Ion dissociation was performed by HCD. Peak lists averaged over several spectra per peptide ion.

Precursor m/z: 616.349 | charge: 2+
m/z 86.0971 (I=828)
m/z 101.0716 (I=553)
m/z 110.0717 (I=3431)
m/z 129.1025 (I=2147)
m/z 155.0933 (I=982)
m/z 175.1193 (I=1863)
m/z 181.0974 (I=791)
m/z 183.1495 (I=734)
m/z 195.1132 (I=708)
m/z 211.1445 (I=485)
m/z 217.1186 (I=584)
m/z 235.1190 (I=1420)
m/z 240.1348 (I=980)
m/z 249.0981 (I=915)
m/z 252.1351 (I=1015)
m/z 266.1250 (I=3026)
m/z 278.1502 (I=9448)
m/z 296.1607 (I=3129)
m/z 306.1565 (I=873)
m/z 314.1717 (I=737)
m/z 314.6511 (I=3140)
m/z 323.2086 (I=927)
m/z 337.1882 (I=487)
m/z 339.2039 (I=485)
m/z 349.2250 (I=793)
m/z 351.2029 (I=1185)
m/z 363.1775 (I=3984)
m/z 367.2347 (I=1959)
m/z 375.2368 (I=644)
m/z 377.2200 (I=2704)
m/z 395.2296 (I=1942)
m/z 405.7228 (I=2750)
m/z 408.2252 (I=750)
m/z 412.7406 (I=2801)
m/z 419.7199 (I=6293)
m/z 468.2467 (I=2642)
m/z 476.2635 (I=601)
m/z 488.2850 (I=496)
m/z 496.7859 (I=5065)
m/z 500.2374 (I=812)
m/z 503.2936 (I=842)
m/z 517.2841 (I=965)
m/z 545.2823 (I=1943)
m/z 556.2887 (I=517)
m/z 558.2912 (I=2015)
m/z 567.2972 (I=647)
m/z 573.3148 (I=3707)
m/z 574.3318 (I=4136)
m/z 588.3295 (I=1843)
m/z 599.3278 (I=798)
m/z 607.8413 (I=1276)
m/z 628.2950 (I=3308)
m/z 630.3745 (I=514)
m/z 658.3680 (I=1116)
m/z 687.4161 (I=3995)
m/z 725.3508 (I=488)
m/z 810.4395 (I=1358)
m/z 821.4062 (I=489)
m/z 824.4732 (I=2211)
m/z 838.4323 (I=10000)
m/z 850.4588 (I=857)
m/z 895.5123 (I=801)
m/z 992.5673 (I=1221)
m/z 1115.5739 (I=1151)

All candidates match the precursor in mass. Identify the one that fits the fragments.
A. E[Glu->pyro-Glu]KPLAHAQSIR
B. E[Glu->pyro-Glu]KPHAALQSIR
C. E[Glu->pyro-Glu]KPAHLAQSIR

Best fit: C

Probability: 0.99
Explained peaks: 496.7859 y9++, 574.3318 y5, 687.4161 y6, 110.0717 H immonium, 412.7406 y7++, 824.4732 y7, 545.2823 b5, 175.1193 y1, 607.8413 prec-NH3++, 992.5673 y9, 658.3680 b6, 240.1348 b2, 517.2841 a5, 306.1565 internal-PAH, 503.2936 y4, 86.0971 L/I immonium, 895.5123 y8, 408.2252 b4, 375.2368 y3, 101.0716 Q immonium, 630.3745 a6, 337.1882 b3